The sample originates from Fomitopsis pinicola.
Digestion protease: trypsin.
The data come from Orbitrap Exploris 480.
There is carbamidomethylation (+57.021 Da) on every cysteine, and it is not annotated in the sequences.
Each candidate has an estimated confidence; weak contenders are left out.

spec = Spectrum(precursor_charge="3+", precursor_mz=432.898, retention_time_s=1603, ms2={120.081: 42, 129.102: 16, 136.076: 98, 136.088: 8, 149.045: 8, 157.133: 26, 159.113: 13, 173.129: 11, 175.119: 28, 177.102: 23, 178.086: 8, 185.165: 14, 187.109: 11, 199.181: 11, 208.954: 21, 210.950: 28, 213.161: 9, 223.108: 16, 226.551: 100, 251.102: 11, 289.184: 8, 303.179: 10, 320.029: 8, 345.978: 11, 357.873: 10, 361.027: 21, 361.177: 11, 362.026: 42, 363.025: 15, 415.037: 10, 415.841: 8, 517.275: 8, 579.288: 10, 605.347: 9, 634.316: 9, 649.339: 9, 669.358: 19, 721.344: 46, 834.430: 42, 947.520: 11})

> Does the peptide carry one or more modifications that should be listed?
Modifications to report: none.

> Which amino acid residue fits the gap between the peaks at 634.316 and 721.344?
The residue matching the gap of 87.028 is serine (S), residue mass 87.032.

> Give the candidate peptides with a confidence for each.
YSVILSSDEKR, probability 99%

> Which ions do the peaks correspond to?
* 136.076 = Imm-Y
* 175.119 = y(1)
* 223.108 = a(2)
* 251.102 = b(2)
* 361.177 = y(6)++
* 634.316 = y(5)
* 721.344 = y(6)
* 834.430 = y(7)
* 947.520 = y(8)

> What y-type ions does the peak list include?
y1, y5, y6, y7 and y8.

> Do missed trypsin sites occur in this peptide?
Yes, 1; the enzyme did not cut after K10.

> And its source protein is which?
1,4-alpha-glucan-branching enzyme (DAEQUDRAFT_748347, A0A165U4Z9, Daedalea quercina), residues 629 to 639 (other genes whose proteins hold it: 1).

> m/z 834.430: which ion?
The signal at m/z 834.430 is annotated y(7): the last 7 residues (LSSDEKR), charge 1+.